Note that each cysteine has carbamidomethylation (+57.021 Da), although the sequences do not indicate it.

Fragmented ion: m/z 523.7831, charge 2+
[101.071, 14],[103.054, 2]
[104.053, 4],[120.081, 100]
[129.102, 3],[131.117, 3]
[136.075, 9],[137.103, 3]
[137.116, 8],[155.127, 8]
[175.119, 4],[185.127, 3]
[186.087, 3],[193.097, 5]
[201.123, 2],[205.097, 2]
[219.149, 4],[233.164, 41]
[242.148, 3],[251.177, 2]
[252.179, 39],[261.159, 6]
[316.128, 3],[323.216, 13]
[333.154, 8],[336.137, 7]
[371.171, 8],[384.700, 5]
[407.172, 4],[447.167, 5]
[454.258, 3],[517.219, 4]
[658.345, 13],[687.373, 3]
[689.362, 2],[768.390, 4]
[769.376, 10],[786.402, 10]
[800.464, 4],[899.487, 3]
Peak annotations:
* 120.081 = imm. F
* 233.164 = a_2
* 252.179 = y_2
* 101.071 = imm. Q
* 658.345 = y_6
* 323.216 = y_3
* 769.376 = y_7-17
* 786.402 = y_7
* 155.127 = y_1
* 137.116 = y_1-18
* 333.154 = internal QGF
* 336.137 = internal GFM
* 261.159 = b_2
* 104.053 = imm. M
* 407.172 = internal GFMA
* 454.258 = y_4
* 242.148 = internal LQ
* 186.087 = internal QG
* 899.487 = y_8
* 205.097 = internal GF
Leading candidate: FLQGFMAPK[Label:13C(6)15N(2)] [high]
Precursor error: +0.6 ppm; Explained intensity: 79%; Bond coverage: 7 of 8; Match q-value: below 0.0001; Source protein: Tyrosine-protein kinase BAZ1B (BAZ1B, Q9UIG0); Protein positions: 1108-1116; Protein's organism: Homo sapiens; Precursor neutral mass: 1045.552 Da

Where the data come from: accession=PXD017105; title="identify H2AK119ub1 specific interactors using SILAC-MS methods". The sample was prepared from Homo sapiens. Sample details: strain: HEK293T; material: nuclear extract pull-down; extract: mononucleosome pull-down, in-gel digest; bait: H2AK119ub1 mononucleosome and unmodified H2A mononucleosome mixed. enzyme=trypsin. MS instrument: Q Exactive | fragmentation: HCD.